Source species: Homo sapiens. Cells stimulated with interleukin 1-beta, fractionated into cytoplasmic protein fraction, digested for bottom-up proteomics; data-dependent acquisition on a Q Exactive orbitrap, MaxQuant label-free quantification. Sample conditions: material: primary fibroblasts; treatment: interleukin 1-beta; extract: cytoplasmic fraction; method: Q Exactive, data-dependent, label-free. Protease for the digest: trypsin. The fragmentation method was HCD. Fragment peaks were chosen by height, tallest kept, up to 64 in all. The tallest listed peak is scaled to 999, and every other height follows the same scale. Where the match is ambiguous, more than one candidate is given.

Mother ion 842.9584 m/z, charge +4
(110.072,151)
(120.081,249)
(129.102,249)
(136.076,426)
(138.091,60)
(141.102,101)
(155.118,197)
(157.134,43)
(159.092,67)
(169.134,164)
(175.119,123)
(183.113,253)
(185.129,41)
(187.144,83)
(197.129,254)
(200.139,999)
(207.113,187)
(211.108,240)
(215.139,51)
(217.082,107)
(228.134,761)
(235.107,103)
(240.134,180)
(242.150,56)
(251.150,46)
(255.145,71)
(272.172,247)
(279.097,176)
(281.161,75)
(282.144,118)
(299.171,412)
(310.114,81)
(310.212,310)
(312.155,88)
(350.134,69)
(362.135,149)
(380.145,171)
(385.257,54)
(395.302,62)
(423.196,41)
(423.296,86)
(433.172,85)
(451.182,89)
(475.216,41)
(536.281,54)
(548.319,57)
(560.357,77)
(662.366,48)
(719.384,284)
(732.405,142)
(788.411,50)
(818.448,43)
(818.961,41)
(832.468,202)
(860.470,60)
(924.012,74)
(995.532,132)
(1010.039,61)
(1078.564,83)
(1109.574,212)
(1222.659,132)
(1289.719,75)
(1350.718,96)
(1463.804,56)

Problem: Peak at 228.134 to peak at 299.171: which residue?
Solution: The separation is 71.037, consistent with alanine (A) at residue mass 71.037.

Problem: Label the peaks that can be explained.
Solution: y1 at 175.119; y2 at 272.172; y3 at 385.257; y4 at 548.319; y5 at 662.366; y6 at 719.384; y7 at 832.468; y8 at 995.532; y9 at 1109.574; y10 at 1222.659; y12 at 1463.804; y12^2+ at 732.405; y16^2+ at 924.012; y19^2+ at 1078.564; y23^2+ at 1289.719; b2 at 228.134; b3 at 299.171; y2-17 at 255.145; b2-17 at 211.108; b3-18 at 281.161; b3-17 at 282.144; a2 at 200.139; internal LA-28 at 157.134; internal PV-28 at 169.134; internal LA at 185.129; internal TL-28 at 187.144; internal PV at 197.129; internal AY-28 at 207.113; internal TL at 215.139; internal DT at 217.082; internal AY at 235.107; internal LQ at 242.150; internal IH at 251.150; internal YD at 279.097; internal HGN[+0.9840] at 310.114; internal LPV at 310.212; internal AYD at 350.134; internal YDT-18 at 362.135; internal YDT at 380.145; internal IHGN[+0.9840] at 423.196; internal LPVL at 423.296; internal AYDT at 451.182; internal PVLIH at 560.357; imm H at 110.072; imm Y at 136.076

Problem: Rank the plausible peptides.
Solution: NLAYDTLPVLIHGN[+0.9840]GPTKLQLNYLGNYIPR (99%)

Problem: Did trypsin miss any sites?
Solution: Missed sites: 1, after K18.

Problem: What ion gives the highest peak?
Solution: You are looking at a2 at m/z 200.139, which corresponds to the first 2 residues (NL), charge 1+, minus CO.

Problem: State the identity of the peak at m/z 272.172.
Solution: m/z 272.172 is y2: the last 2 residues (PR), charge 1+.